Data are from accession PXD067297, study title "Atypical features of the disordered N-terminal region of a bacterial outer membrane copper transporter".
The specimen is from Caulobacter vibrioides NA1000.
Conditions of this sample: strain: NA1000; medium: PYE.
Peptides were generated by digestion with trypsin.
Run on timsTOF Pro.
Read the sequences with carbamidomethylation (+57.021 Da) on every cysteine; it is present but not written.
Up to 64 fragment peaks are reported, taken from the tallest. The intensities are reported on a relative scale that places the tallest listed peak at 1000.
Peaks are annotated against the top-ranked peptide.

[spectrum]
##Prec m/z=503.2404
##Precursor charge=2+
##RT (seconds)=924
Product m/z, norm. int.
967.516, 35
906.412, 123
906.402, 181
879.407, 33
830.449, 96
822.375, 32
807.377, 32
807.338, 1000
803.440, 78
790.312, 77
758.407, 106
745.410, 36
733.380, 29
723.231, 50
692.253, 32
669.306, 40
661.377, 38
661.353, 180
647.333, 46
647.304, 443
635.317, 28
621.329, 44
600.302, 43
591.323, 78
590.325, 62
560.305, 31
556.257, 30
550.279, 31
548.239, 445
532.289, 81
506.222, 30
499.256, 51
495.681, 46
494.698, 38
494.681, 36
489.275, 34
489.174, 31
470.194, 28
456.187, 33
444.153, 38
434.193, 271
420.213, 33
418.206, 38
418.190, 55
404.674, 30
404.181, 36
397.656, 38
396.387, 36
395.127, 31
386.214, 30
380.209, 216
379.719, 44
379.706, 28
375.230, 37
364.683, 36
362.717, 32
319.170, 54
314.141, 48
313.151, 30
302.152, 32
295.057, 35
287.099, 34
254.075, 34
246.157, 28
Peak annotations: 319.17 (y3) | 434.19 (y4) | 548.24 (y5) | 647.30 (y6) | 807.34 (y7) | 404.18 (y7²⁺) | 906.41 (y8) | 790.31 (y7-NH3) | 669.31 (b6-H2O) | 287.10 (int. NDG) | 489.17 (int. CVND)
Top hit: VVCVNDGSR (99%)
Explained intensity: 49%
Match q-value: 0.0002
From protein: Polyprenyl-phosphate beta-D-glucosyltransferase (CCNA_02983, A0A0H3CC09)
Residues: 57-65
Cleavage: one end was not made by the enzyme
Order not shown by the fragments: G7-R9